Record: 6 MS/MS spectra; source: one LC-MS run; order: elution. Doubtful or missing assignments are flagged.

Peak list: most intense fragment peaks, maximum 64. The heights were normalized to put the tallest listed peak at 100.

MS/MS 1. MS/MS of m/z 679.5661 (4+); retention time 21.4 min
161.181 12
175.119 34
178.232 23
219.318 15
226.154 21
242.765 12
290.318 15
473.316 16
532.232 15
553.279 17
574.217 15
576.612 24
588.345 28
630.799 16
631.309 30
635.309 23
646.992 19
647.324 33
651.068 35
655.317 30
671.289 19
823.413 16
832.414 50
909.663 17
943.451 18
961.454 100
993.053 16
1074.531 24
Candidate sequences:
* KPDGVKESTES[Phospho]SNTTIEDEDVKAR	doubtful, 20%
* KPDGVKESTESS[Phospho]NTTIEDEDVKAR	doubtful, 20%
* KPDGVKES[Phospho]TESSNTTIEDEDVKAR	doubtful, 20%
* KPDGVKEST[Phospho]ESSNTTIEDEDVKAR	doubtful, 10%
The fragments leave the site open.
Assigned peaks under the best match: 175.119 y1; 473.316 y4; 588.345 y5; 832.414 y7; 961.454 y8; 1074.531 y9; 226.154 b2; 943.451 y8-H2O

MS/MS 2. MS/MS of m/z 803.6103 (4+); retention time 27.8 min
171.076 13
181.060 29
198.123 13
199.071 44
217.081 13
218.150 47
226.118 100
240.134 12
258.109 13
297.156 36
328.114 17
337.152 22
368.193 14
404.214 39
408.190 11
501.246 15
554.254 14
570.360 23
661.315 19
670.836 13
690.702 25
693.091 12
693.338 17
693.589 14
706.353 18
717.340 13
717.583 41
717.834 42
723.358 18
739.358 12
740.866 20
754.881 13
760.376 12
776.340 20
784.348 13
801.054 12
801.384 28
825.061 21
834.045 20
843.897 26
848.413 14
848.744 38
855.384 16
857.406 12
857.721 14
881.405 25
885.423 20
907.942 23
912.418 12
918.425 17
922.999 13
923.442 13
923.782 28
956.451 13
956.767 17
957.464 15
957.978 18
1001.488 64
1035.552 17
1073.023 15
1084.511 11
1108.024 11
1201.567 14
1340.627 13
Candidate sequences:
* ESEPQAAADATEVKES[Phospho]TEEKPKDAADGEAK	tentative, 60%
* ESEPQAAADATEVKEST[Phospho]EEKPKDAADGEAK	doubtful, 30%
The fragments leave the site open.
Assigned peaks under the best match: 218.150 y2; 404.214 y4; 661.315 y7; 776.340 y8; 1001.488 y10; 501.246 y10²⁺; 217.081 b2; 784.348 b8; 843.897 y16-H3PO4²⁺; 907.942 y17-H3PO4²⁺; 957.464 y18-H3PO4²⁺; 1108.024 y21-H3PO4²⁺; 199.071 b2-H2O; 328.114 b3-H2O; 258.109 internal AAD; 297.156 internal PQA; 368.193 internal PQAA; 554.254 internal PQAAAD

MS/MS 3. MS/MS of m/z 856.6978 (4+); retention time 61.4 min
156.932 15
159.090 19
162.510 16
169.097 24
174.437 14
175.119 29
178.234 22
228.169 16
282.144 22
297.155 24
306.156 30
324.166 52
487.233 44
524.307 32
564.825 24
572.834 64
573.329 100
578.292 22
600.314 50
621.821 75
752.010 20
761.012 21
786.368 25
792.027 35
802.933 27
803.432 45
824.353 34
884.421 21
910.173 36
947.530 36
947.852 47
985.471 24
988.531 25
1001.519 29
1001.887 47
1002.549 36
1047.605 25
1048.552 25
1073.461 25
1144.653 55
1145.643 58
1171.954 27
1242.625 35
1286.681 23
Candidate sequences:
* VSHYIINSSGPRPPVPPSPAQPPPGVS[Phospho]PSRLR	fairly confident, 85%
Assigned peaks: 175.119 y1; 1242.625 y11; 621.821 y11²⁺; 324.166 b3; 487.233 b4; 600.314 b5; 1001.519 b9; 578.292 b11²⁺; 802.933 b15²⁺; 1047.605 y10-H3PO4; 524.307 y10-H3PO4²⁺; 1144.653 y11-H3PO4; 572.834 y11-H3PO4²⁺; 1048.552 y20-NH3²⁺; 169.097 b2-H2O; 306.156 b3-H2O; 282.144 internal PPS; 297.155 internal PAQ; 803.432 b15²⁺ M+1

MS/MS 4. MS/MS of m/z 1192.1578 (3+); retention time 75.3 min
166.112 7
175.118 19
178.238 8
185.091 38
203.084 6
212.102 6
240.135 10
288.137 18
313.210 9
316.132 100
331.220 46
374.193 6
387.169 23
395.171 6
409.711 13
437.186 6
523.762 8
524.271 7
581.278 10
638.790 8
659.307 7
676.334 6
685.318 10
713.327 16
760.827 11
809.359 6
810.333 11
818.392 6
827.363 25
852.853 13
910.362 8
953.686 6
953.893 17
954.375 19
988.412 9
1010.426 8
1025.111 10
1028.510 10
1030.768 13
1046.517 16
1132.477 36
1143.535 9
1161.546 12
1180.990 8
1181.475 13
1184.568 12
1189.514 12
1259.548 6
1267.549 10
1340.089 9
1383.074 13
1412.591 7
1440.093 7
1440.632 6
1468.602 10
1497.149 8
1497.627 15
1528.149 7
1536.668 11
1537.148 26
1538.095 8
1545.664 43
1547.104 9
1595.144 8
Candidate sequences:
* [Acetyl]-AAMAPGGGGSGSGVNPFLSDS[Phospho]DEDDDEVAATEDRR	confident, 98%
Assigned peaks: 175.118 y1; 331.220 y2; 166.112 y2²⁺; 676.334 y5; 374.193 y6²⁺; 409.711 y7²⁺; 1046.517 y9; 523.762 y9²⁺; 1161.546 y10; 581.278 y10²⁺; 638.790 y11²⁺; 760.827 y13²⁺; 1181.475 y20²⁺; 185.091 b2; 316.132 b3; 387.169 b4; 313.210 y2-H2O; 659.307 y5-NH3; 1028.510 y9-H2O; 1143.535 y10-H2O; 1259.548 y11-NH3; 852.853 y15-H3PO4²⁺; 910.362 y16-H3PO4²⁺; 1010.426 y18-H3PO4²⁺; 1132.477 y20-H3PO4²⁺; 1189.514 y21-H3PO4²⁺; 1267.549 y23-H3PO4²⁺; 1383.074 y26-H3PO4²⁺; 1440.093 y28-H3PO4²⁺; 1497.149 y30-H3PO4²⁺; 1545.664 y31-H3PO4²⁺; 1440.632 b17-NH3; 288.137 a3; 203.084 internal AM; 212.102 internal NP

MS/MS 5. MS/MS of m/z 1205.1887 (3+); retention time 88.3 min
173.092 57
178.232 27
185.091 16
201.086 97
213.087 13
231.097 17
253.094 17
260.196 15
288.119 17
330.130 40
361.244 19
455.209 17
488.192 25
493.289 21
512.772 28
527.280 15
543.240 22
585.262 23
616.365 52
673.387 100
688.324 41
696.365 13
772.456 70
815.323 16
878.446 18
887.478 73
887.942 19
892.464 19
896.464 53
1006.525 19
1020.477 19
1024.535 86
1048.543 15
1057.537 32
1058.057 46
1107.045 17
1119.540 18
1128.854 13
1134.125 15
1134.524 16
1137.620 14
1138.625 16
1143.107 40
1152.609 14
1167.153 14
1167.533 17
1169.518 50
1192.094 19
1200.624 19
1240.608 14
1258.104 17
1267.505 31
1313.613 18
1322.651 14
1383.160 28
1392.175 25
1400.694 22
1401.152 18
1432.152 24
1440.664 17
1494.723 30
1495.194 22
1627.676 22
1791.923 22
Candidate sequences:
* AEETGMS[Phospho]SEDDGLPRS[Phospho]PPEMSLLHDVGPGTTIK	tentative, 40%
* AEETGMSS[Phospho]EDDGLPRS[Phospho]PPEMSLLHDVGPGTTIK	tentative, 40%
The fragments leave the site open.
Assigned peaks under the best match: 260.196 y2; 361.244 y3; 616.365 y6; 673.387 y7; 772.456 y8; 887.478 y9; 1024.535 y10; 512.772 y10²⁺; 1137.620 y11; 1791.923 y17; 896.464 y17²⁺; 201.086 b2; 330.130 b3; 488.192 b5; 1006.525 y10-H2O; 887.942 y17-NH3²⁺; 1057.537 y20-H3PO4²⁺; 1240.608 y23-NH3²⁺; 173.092 a2; 213.087 internal ET-H2O; 231.097 internal ET; 253.094 internal HD; 288.119 internal ETG; 1138.625 y11 M+1

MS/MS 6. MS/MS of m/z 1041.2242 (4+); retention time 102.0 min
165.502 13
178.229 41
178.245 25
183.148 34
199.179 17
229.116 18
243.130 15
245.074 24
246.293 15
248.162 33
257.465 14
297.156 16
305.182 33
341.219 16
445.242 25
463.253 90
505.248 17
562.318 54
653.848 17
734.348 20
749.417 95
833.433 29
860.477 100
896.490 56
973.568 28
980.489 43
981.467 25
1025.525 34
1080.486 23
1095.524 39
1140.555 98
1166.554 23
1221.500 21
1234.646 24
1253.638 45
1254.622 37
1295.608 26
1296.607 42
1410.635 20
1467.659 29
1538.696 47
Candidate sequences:
* [Gln->pyro-Glu]-QPLQFHVFDAEDGATS[Phospho]PSSDTFLGSTEC[Carbamidomethyl]TLGQIVSQTK	tentative, 55%
* [Gln->pyro-Glu]-QPLQFHVFDAEDGATSPS[Phospho]SDTFLGSTEC[Carbamidomethyl]TLGQIVSQTK	doubtful, 10%
* [Gln->pyro-Glu]-QPLQFHVFDAEDGATSPSS[Phospho]DTFLGSTEC[Carbamidomethyl]TLGQIVSQTK	doubtful, 10%
* [Gln->pyro-Glu]-QPLQFHVFDAEDGATSPSSDTFLGS[Phospho]TEC[Carbamidomethyl]TLGQIVSQTK	doubtful, 5%
The fragments leave the site open.
Assigned peaks under the best match: 248.162 y2; 463.253 y4; 562.318 y5; 860.477 y8; 973.568 y9; 1234.646 y11; 734.348 b6; 833.433 b7; 980.489 b8; 1095.524 b9; 1166.554 b10; 1295.608 b11; 1410.635 b12; 1467.659 b13; 1538.696 b14; 445.242 y4-H2O; 341.219 internal QIV

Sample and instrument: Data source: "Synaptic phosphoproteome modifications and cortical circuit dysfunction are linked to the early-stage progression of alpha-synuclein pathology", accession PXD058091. Sample: Mus musculus. Mice were injected in the cortex or striatum with mouse alpha-synuclein preformed fibrils (PFFs) or monomeric alpha-synuclein as control to model early synucleinopathy. Phosphoproteomics of sensorimotor cortex homogenates 3 months post-injection compares PFF- versus monomer-injected animals for each injection site. Sample conditions: strain: C57; material: sensorimotor cortex homogenate; treatment: alpha-synuclein preformed fibrils; time: 3 months post-injection; extract: phosphopeptide enrichment (PolyMAC). Proteins were cut into peptides with trypsin. Fragmentation was carried out by HCD, with Orbitrap Fusion Lumos as the instrument.